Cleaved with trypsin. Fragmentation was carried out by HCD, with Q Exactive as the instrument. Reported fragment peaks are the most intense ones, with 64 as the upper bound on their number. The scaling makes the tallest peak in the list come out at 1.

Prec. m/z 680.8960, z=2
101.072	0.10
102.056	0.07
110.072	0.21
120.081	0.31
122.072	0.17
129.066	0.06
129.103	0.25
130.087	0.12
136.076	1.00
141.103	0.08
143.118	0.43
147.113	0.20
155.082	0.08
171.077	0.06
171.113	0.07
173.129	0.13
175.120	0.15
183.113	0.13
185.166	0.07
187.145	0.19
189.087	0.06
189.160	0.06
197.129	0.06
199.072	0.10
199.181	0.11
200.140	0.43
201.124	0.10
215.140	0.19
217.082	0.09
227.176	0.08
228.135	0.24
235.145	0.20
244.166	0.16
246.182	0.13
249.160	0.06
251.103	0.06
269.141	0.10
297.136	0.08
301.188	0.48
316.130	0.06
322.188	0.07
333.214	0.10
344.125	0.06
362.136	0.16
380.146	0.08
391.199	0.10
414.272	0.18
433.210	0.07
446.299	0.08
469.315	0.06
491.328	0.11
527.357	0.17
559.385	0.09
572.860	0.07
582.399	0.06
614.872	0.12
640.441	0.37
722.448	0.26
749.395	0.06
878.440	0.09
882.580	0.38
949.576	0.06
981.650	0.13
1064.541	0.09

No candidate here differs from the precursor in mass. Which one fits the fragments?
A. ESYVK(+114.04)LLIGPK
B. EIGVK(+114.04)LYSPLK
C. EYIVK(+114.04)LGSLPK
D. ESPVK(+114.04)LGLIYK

A: ESYVK(+114.04)LLIGPK.

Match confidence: 0.99
Assigned peaks:
147.113,y1 +K
244.166,y2 +P
301.188,y3 +G
414.272,y4 +I
527.357,y5 +L
640.441,y6 +L
882.580,y7 +K(+114.04)
981.650,y8 +V
491.328,y8^2
572.860,y9^2 +Y
217.082,b2 +ES
380.146,b3 +Y
129.103,y1-H2O
130.087,y1-NH3
199.072,b2-H2O
362.136,b3-H2O
102.056,a1
189.087,a2
143.118,IG-CO internal
155.082,GP internal
171.113,IG internal
199.181,LL-CO internal
227.176,LL internal
251.103,SY internal
469.315,K(+114.04)LL internal
582.399,K(+114.04)LLI internal
136.076,immonium Y